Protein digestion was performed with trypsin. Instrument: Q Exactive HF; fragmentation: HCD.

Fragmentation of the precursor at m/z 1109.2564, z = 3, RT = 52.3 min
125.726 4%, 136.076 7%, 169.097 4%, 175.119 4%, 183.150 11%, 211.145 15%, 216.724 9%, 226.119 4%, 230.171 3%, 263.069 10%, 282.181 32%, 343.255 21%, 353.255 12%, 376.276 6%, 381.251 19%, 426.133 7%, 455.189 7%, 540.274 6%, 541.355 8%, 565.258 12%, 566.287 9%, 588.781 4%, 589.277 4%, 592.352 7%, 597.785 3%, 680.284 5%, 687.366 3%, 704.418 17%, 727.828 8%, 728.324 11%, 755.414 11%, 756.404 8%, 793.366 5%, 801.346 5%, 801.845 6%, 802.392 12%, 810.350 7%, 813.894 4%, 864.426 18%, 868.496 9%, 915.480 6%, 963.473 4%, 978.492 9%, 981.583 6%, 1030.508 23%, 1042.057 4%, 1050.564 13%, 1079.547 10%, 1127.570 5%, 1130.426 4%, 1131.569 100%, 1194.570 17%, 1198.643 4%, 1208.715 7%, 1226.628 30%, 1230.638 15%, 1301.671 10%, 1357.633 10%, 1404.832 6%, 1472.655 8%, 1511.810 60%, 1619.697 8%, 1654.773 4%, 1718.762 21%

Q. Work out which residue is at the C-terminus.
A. Lysine (K)

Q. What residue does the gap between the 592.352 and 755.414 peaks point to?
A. A gap of 163.062 fits tyrosine (Y), residue mass 163.063.

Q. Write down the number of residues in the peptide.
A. Its length is 26 residues.

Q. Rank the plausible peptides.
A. [TMT6plex]-AEWADIDPVPQNDGPSPVVQIIYSEK[TMT6plex]
ID confidence: high, 99%
Alternative assignments: none

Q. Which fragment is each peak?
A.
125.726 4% [unassigned], 136.076 7% [imm(Y)], 169.097 4% [unassigned], 175.119 4% [unassigned], 183.150 11% [unassigned], 211.145 15% [unassigned], 216.724 9% [unassigned], 226.119 4% [unassigned], 230.171 3% [intact tag], 263.069 10% [unassigned], 282.181 32% [unassigned], 343.255 21% [unassigned], 353.255 12% [unassigned], 376.276 6% [y1], 381.251 19% [unassigned], 426.133 7% [unassigned], 455.189 7% [int PQND], 540.274 6% [unassigned], 541.355 8% [unassigned], 565.258 12% [unassigned], 566.287 9% [unassigned], 588.781 4% [unassigned], 589.277 4% [unassigned], 592.352 7% [y3], 597.785 3% [unassigned], 680.284 5% [unassigned], 687.366 3% [b4], 704.418 17% [unassigned], 727.828 8% [unassigned], 728.324 11% [unassigned], 755.414 11% [y4], 756.404 8% [unassigned], 793.366 5% [unassigned], 801.346 5% [unassigned], 801.845 6% [unassigned], 802.392 12% [b5], 810.350 7% [unassigned], 813.894 4% [unassigned], 864.426 18% [unassigned], 868.496 9% [y5], 915.480 6% [b6], 963.473 4% [unassigned], 978.492 9% [unassigned], 981.583 6% [y6], 1030.508 23% [b7], 1042.057 4% [y17-NH3^2+], 1050.564 13% [y17^2+], 1079.547 10% [unassigned], 1127.570 5% [b8], 1130.426 4% [unassigned], 1131.569 100% [unassigned], 1194.570 17% [unassigned], 1198.643 4% [unassigned], 1208.715 7% [y8], 1226.628 30% [b9], 1230.638 15% [unassigned], 1301.671 10% [unassigned], 1357.633 10% [unassigned], 1404.832 6% [y10], 1472.655 8% [unassigned], 1511.810 60% [unassigned], 1619.697 8% [unassigned], 1654.773 4% [unassigned], 1718.762 21% [unassigned]

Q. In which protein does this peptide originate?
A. Protein farnesyltransferase/geranylgeranyltransferase type-1 subunit alpha (Fnta, Q04631), residues 70 to 95.

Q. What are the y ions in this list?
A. y1, y3, y4, y5, y6, y8, y10 and y17.

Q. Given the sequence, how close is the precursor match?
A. Compared with the calculated m/z (1109.2501), the error amounts to +5.7 ppm.

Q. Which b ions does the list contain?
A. b4, b5, b6, b7, b8 and b9.